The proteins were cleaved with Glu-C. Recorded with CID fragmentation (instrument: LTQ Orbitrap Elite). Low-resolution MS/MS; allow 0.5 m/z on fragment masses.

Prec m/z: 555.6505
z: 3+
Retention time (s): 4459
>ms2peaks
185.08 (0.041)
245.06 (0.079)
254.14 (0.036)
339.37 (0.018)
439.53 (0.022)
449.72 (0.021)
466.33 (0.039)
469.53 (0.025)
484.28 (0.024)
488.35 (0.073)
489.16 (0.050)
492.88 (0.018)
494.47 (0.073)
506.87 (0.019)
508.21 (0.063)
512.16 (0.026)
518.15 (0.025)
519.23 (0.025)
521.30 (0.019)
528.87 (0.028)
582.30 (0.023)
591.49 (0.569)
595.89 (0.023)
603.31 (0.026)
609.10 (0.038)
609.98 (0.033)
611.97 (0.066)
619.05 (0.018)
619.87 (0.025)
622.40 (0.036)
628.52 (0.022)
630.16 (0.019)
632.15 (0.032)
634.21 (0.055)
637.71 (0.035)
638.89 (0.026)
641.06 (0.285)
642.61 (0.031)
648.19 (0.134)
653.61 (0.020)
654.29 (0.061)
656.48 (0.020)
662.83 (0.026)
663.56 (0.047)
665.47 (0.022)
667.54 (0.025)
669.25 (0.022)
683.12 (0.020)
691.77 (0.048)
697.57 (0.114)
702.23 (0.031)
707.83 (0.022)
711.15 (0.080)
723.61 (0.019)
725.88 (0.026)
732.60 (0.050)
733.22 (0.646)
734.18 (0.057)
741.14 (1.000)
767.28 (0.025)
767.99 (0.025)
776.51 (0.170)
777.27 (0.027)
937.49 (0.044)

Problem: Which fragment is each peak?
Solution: y2 +PE 245.06 | y7++ 449.72 | y10++ +PAD 591.49 | y11++ +V 641.06 | y12++ +L 697.57 | y13++ +S 741.14 | y14++ +A 776.51 | b2 +LA 185.08 | b5 +SLV 484.28 | b3-H2O 254.14 | b5-H2O 466.33

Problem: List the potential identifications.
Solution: LASLVPADKFKLHPE
Match confidence: secure, 99%

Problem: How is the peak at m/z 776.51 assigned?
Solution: m/z 776.51: y14++, the last 14 residues (ASLVPADKFKLHPE), charge 2+.

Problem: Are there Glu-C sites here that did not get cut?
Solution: Zero missed sites.